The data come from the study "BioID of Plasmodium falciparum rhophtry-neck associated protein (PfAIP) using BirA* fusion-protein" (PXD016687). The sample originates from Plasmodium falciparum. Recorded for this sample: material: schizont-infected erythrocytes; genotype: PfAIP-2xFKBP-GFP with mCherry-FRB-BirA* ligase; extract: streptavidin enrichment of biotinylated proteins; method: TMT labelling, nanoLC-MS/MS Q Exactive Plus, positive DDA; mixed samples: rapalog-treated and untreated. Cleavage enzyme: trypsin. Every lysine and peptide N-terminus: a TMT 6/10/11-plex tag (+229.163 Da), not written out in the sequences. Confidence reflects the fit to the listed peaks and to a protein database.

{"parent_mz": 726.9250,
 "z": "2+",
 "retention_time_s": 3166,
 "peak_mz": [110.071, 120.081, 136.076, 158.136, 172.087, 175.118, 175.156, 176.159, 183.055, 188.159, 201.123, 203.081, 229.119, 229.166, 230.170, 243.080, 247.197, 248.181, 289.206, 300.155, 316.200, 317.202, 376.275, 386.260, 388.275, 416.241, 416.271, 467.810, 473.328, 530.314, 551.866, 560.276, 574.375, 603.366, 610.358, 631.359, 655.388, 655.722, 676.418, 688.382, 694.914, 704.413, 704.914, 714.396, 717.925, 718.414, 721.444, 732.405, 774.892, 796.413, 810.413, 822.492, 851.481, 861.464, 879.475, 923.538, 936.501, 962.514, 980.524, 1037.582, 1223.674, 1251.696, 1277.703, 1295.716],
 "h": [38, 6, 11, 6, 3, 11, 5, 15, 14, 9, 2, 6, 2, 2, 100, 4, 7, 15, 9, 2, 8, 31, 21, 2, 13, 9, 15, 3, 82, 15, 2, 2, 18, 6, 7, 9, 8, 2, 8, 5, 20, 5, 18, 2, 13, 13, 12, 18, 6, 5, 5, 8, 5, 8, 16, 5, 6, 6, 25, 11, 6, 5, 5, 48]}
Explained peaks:
y1: 376.275
y2: 473.328
y3: 574.375
y4: 721.444
y5: 822.492
y6: 923.538
y7: 1037.582
b1: 317.202
b2: 416.271
b3: 530.314
b4: 631.359
b5: 732.405
b6: 879.475
b7: 980.524
y4-NH3: 704.413
b5-H2O: 714.396
b6-H2O: 861.464
b7-H2O: 962.514
a1: 289.206
a2: 388.275
a4: 603.366
a6: 851.481
parent-H2O++: 717.925
parent-NH3++: 718.414
Imm-F: 120.081
tag ion: 230.170
Plausible peptides:
1. SVNTTFTPK 0.99
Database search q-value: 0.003
Protein match: Rhoptry-associated leucine zipper-like protein 1 (ralp1, A0A193PDH1)
Protein positions: 551-559
Protein's organism: Plasmodium falciparum
Cleavage: one end was not made by the enzyme
Residues the ladder does not order: none